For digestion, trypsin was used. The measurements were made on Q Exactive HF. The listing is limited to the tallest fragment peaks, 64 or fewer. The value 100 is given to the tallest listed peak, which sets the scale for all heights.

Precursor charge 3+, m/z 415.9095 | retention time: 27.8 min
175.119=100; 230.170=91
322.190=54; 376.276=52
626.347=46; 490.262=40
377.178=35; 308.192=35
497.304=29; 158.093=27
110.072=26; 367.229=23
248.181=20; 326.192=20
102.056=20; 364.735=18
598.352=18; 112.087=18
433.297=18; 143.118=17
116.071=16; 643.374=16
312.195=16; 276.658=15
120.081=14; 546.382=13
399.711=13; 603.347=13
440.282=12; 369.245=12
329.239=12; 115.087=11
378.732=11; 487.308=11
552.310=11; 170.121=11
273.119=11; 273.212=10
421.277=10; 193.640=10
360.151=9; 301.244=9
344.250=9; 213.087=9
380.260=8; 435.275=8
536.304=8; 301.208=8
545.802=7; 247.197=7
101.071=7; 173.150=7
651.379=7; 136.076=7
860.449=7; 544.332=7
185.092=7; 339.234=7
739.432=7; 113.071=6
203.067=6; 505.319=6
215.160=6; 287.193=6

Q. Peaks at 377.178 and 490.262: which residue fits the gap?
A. A difference of 113.084 is observed; it matches leucine or isoleucine (L/I), residue mass 113.084.

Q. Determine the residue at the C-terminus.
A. Arginine (R).

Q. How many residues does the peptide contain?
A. Peptide length = 9 residues.

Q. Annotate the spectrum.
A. 175.119: y1+ +R, 377.178: y3+ +SD, 490.262: y4+ +L, 603.347: y5+ +I, 860.449: y8+ +AGE, 193.640: b1++ +[TMT6plex]-R, 643.374: b4+ +AGE, 322.190: b4++, 378.732: b5++ +I, 435.275: b6++ +L, 536.304: b8++ +SD, 158.093: y1-NH3+, 273.119: y2-NH3+, 360.151: y3-NH3+, 440.282: b2-NH3+, 497.304: b3-NH3+, 626.347: b4-NH3+, 739.432: b5-NH3+, 102.056: E immonium, 112.087: R-NH3 immonium, 230.170: intact tag

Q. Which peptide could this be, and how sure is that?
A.
  [TMT6plex]-RAGEILSDR	99%

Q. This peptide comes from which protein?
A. Nebulin (Neb, A0A571BF58), residues 3890 to 3898.

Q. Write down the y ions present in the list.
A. y1, y3, y4, y5 and y8.

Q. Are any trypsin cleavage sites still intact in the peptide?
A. Missed after R1; count 1.

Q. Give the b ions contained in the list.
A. b1, b4, b5, b6 and b8.